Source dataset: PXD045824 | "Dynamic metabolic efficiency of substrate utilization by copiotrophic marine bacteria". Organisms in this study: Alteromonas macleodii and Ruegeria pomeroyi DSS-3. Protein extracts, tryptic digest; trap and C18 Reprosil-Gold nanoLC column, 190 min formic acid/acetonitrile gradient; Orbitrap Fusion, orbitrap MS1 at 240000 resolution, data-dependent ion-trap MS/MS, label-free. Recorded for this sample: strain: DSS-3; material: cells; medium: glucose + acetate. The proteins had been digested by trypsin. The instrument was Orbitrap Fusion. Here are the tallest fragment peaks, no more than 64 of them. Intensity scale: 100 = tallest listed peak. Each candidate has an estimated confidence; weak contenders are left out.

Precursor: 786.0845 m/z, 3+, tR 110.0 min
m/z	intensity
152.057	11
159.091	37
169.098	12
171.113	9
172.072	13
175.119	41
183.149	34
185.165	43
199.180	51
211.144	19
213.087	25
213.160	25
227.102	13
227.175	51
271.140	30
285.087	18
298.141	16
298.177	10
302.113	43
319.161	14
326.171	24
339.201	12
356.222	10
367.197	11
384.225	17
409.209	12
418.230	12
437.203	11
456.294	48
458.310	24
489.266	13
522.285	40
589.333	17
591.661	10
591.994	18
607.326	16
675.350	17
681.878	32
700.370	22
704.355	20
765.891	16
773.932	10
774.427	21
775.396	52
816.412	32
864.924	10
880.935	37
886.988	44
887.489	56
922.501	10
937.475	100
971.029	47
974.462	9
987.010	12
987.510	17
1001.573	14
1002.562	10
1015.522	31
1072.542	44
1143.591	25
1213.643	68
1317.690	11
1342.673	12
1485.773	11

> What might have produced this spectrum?
VLNGVLETMGLADEGQRDAVLR
Certainty: almost certain, 99%
Also possible: none found

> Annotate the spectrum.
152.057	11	?
159.091	37	?
169.098	12	?
171.113	9	?
172.072	13	?
175.119	41	y1
183.149	34	?
185.165	43	a2
199.180	51	?
211.144	19	?
213.087	25	?
213.160	25	b2
227.102	13	?
227.175	51	?
271.140	30	int. NGV
285.087	18	?
298.141	16	?
298.177	10	?
302.113	43	?
319.161	14	?
326.171	24	?
339.201	12	?
356.222	10	y6-H2O²⁺
367.197	11	b4-NH3
384.225	17	b4
409.209	12	?
418.230	12	?
437.203	11	?
456.294	48	?
458.310	24	y4
489.266	13	?
522.285	40	y9²⁺
589.333	17	?
591.661	10	?
591.994	18	?
607.326	16	?
675.350	17	?
681.878	32	?
700.370	22	y13²⁺
704.355	20	?
765.891	16	y14²⁺
773.932	10	?
774.427	21	?
775.396	52	?
816.412	32	y15²⁺
864.924	10	?
880.935	37	y16²⁺
886.988	44	?
887.489	56	?
922.501	10	?
937.475	100	y17²⁺
971.029	47	?
974.462	9	?
987.010	12	y18²⁺
987.510	17	y18²⁺+i
1001.573	14	?
1002.562	10	?
1015.522	31	y19²⁺
1072.542	44	y20²⁺
1143.591	25	?
1213.643	68	?
1317.690	11	?
1342.673	12	?
1485.773	11	?

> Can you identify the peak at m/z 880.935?
The m/z 880.935 peak is y16²⁺, meaning the last 16 residues (ETMGLADEGQRDAVLR), charge 2+.

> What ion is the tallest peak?
For m/z 937.475, the assignment is y17²⁺: the last 17 residues (LETMGLADEGQRDAVLR), charge 2+.

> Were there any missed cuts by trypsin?
The count is 1, after R17.